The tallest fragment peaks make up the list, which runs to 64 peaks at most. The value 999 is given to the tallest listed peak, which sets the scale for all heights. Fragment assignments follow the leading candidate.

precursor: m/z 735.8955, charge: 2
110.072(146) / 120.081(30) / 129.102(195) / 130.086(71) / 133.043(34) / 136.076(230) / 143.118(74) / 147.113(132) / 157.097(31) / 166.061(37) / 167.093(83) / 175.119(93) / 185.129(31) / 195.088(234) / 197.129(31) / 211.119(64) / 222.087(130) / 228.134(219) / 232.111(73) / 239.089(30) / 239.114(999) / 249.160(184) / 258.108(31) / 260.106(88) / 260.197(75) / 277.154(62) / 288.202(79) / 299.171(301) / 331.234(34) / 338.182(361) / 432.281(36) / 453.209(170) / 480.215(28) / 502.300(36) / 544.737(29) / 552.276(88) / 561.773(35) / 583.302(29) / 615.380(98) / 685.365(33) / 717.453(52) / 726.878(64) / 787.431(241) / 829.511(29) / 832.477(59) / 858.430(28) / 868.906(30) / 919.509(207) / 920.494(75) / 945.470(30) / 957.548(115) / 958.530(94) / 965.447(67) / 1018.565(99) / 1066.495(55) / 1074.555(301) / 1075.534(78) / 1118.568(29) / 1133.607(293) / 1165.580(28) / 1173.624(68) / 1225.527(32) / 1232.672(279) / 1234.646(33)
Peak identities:
| m/z | ion |
|---|---|
| 110.072 | immonium H |
| 129.102 | y1-H2O |
| 130.086 | y1-NH3 |
| 147.113 | y1 |
| 185.129 | internal AL |
| 211.119 | a2 |
| 239.114 | b2 |
| 260.197 | y2 |
| 331.234 | y3 |
| 338.182 | b3 |
| 432.281 | y4 |
| 453.209 | b4 |
| 552.276 | b5 |
| 561.773 | b11-H2O++ |
| 685.365 | y13++ |
| 717.453 | y7 |
| 832.477 | y8 |
| 919.509 | y9 |
| 1133.607 | y11 |
| 1232.672 | y12 |
Best match: THVDVSDATLTALK
Confidence in the match: secure, 99%
Other contenders: none close
Modifications: none
Chemical formula: C63H107N17O23
Theoretical neutral mass: 1469.7726 Da
Error: +2.6 ppm
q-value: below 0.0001
Taxon: Escherichia coli
Order not shown by the fragments: A8-L10

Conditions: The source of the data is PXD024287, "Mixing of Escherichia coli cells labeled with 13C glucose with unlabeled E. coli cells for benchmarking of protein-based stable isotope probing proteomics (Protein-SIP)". The sample comes from Escherichia coli. Sample conditions: strain: K-12; material: cell pellet; medium: M9 minimal medium with glucose. Proteins were proteolysed with trypsin. Recorded with HCD fragmentation (instrument: Q Exactive Plus).